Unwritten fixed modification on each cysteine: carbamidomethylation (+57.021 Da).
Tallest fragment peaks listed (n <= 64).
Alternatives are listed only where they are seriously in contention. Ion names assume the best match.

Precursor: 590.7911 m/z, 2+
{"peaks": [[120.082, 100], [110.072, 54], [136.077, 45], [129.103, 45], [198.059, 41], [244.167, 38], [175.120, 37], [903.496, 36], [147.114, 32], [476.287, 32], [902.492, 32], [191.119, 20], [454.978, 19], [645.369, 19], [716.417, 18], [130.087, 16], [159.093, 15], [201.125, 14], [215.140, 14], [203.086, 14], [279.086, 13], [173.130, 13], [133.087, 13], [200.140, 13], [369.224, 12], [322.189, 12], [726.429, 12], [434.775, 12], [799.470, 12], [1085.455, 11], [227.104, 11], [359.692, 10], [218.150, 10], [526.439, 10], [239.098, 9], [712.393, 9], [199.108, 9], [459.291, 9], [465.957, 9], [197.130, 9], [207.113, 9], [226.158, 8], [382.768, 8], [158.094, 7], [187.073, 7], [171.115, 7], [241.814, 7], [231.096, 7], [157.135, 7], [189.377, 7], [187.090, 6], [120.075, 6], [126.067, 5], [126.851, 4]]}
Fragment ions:
m/z 147.11: y1
m/z 218.15: y2
m/z 459.29: y4
m/z 645.37: y5
m/z 716.42: y6
m/z 902.49: y7
m/z 279.09: b2
m/z 129.10: y1-18
m/z 130.09: y1-17
m/z 200.14: y2-18
m/z 201.13: y2-17
m/z 159.09: immonium W
m/z 903.50: y7 13C
Proposed peptide: M[+15.9949]MWAWLQAK
P(correct): 55%
Competing matches: MM[+15.9949]WAWLQAK (45%)
These differ only in where the modification sits.
Source protein: Toll-like receptor 2 (TLR2, O60603); Position in protein: 620-628; Protein's organism: Homo sapiens; Measured neutral mass: 1179.568 Da

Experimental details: Material from Homo sapiens was analysed. Protease used: trypsin. Method used for fragmentation: HCD.